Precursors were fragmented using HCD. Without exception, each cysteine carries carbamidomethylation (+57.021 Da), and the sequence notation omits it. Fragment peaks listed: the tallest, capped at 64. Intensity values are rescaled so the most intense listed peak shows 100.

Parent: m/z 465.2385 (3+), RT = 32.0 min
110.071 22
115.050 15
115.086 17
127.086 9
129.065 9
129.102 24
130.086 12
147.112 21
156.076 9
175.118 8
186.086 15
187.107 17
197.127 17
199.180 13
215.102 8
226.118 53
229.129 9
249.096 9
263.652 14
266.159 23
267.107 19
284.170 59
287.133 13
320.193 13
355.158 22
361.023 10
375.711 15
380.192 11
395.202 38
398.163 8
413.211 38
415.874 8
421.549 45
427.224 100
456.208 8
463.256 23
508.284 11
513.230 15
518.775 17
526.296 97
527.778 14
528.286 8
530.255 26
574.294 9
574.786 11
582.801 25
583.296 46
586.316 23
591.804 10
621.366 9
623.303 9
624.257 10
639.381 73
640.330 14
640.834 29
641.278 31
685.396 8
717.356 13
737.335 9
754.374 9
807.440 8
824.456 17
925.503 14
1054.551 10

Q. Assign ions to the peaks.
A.
147.112	y1
284.170	y2
413.211	y3
526.296	y4
263.652	y4^2
639.381	y5
320.193	y5^2
824.456	y7
925.503	y8
463.256	y8^2
1054.551	y9
527.778	y9^2
591.804	y10^2
640.330	y11^2
427.224	y11^3
115.050	b2
129.102	y1-H2O
130.086	y1-NH3
266.159	y2-H2O
395.202	y3-H2O
508.284	y4-H2O
621.366	y5-H2O
375.711	y6-NH3^2
807.440	y7-NH3
518.775	y9-H2O^2
582.801	y10-H2O^2
583.296	y10-NH3^2
186.086	int GQ
226.118	int PQ
249.096	int EH-H2O
267.107	int EH
287.133	int TGQ
355.158	int PQE
380.192	int LEH
456.208	int PQET
513.230	int PQETG
110.071	imm(H)

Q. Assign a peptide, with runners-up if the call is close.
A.
* GGPQETGQLLEHK - 99%